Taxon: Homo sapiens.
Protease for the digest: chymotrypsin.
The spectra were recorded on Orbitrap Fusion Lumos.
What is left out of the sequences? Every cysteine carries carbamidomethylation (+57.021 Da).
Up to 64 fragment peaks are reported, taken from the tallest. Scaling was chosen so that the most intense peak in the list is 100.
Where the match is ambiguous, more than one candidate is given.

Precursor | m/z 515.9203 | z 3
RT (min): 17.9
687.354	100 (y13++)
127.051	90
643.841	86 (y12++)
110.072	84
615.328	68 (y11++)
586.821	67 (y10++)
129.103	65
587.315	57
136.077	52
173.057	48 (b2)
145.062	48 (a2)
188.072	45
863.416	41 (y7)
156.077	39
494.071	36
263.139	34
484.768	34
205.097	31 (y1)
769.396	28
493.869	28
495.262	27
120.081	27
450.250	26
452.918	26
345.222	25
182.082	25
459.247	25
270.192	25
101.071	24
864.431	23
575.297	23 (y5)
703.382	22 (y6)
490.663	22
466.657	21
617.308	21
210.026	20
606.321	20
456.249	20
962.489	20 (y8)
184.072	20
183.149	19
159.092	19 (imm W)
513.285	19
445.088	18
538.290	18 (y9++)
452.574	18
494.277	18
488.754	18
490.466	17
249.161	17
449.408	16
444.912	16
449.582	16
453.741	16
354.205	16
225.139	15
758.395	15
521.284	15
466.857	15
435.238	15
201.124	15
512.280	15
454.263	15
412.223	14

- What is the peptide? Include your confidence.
  GDSGGPLVCKKNGAW, probability 99%